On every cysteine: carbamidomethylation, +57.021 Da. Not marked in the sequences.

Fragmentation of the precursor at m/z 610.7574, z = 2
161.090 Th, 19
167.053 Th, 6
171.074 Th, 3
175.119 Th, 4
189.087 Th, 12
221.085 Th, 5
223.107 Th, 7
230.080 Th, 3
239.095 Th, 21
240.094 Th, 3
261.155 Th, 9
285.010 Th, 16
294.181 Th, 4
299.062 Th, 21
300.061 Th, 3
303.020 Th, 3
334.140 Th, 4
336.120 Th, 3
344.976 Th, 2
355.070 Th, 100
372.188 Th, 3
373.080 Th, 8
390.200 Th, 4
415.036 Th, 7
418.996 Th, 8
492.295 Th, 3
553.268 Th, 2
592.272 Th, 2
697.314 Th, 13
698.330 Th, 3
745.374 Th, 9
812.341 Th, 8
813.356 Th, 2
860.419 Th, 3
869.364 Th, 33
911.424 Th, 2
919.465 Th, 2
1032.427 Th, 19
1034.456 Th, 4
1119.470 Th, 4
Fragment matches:
m/z 261.16: y2 +NK
m/z 390.20: y3 +E
m/z 697.31: y6 +SGY
m/z 812.34: y7 +D
m/z 869.36: y8 +G
m/z 1032.43: y9 +Y
m/z 189.09: b2 +TS
m/z 372.19: y3-H2O
m/z 592.27: y5-H2O
m/z 171.07: b2-H2O
m/z 334.14: b3-H2O
m/z 161.09: a2
m/z 336.12: int(YGD)
Candidate: TSYGDSGYENK
Probability: 0.99
Chemical formula: C51H73N13O22; Calculated monoisotopic mass: 1219.4993 Da; Precursor error: +0.8 ppm; From protein: Stress protein DDR48-like (LOC104213908, A0A1U7V0I2); Stretches of unproven order: T1-S2, S6-Y8, N10-K11

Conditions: Derived from Nicotiana benthamiana. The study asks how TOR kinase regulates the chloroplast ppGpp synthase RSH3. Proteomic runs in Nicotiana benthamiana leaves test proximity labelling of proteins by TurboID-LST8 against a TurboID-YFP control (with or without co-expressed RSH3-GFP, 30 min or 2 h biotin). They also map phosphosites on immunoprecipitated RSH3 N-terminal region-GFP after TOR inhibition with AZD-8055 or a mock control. Protease used: trypsin. Spectra from Q Exactive, fragmentation method HCD.